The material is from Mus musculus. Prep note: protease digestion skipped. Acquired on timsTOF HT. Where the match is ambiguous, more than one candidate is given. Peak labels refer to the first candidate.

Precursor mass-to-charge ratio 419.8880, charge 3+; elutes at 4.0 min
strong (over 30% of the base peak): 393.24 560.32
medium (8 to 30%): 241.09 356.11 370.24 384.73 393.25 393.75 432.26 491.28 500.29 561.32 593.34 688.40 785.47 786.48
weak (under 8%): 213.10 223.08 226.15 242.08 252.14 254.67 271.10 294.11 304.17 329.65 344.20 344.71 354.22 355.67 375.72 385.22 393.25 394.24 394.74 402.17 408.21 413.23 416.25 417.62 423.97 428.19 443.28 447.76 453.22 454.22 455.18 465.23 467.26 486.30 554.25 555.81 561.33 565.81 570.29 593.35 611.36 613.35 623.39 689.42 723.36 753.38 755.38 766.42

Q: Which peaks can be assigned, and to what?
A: y2 +ER (304.17) | y3 +K (432.26) | y4 +Q (560.32) | y5 2+ +K (344.71) | y6 +P (785.47) | y6 2+ (393.24) | y8 2+ +DV (500.29) | y6-NH3 2+ (384.73) | y8-H2O 2+ (491.28) | y9-H2O 2+ (555.81) | b2-H2O (241.09) | b3-H2O (356.11) | b4-H2O (455.18) | internal-PK (226.15) | internal-PKQ (354.22) | internal-PKQKE (611.36)

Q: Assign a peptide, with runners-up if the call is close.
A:
* EEDVPKQKER: 99%

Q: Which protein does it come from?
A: Large ribosomal subunit protein bL12m (Mrpl12, Q9DB15), residues 121 to 130.

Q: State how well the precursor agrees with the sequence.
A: m/z (calc) = 419.8860; error = +4.8 ppm.

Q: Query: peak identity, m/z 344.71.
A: The peak at m/z 344.71 belongs to y5 2+, i.e. the last 5 residues (KQKER), charge 2+.

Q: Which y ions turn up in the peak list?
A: y2, y3, y4, y5, y6 and y8.